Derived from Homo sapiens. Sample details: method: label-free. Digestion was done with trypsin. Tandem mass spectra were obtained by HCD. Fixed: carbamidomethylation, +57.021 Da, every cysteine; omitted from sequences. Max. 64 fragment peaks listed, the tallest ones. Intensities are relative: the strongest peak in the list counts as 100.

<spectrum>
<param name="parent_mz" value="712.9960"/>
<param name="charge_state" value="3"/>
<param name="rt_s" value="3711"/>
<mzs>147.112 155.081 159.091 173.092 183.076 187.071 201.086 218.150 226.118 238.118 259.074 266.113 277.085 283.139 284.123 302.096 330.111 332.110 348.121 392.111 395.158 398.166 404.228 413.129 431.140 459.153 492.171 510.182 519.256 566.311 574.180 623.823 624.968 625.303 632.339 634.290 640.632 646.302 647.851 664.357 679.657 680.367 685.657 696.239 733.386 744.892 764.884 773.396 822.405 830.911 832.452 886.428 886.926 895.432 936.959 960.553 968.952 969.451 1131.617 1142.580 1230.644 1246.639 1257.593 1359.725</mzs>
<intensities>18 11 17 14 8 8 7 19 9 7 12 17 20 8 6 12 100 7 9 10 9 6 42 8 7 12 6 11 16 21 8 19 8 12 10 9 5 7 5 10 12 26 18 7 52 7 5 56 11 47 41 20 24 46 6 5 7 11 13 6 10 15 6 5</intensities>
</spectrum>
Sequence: EAM[+15.9949]EDGEIDGNKVTLDWAK - 0.99
Chemical formula: C90H141N23O35S | Calculated mass: 2135.9681 Da | Intensity explained: 79% | Bond coverage: 16 of 18 | Protein match: Nucleolin (NCL, P19338) | Taxon: Homo sapiens | Residues whose order the peaks leave open: E1-A2, G10-N11
What each peak is: 147.112 y(1), 218.150 y(2), 404.228 y(3), 519.256 y(4), 632.339 y(5), 733.386 y(6), 832.452 y(7), 960.553 y(8), 1131.617 y(10), 566.311 y(10)++, 1246.639 y(11), 623.823 y(11)++, 1359.725 y(12), 680.367 y(12)++, 744.892 y(13)++, 773.396 y(14)++, 830.911 y(15)++, 895.432 y(16)++, 968.952 y(17)++, 646.302 y(17)+++, 201.086 b(2), 348.121 b(3), 764.884 y(14)-NH3++, 822.405 y(15)-NH3++, 886.428 y(16)-H2O++, 886.926 y(16)-NH3++, 183.076 b(2)-H2O, 284.123 b(3)-CH4SO, 330.111 b(3)-H2O, 459.153 b(4)-H2O, 574.180 b(5)-H2O, 173.092 a(2), 187.071 internal-GE, 259.074 internal-M[+15.9949]E-H2O, 277.085 internal-M[+15.9949]E, 302.096 internal-EDG, 392.111 internal-M[+15.9949]ED, 431.140 internal-EDGE, 159.091 immonium W, 969.451 y(17)++ isotope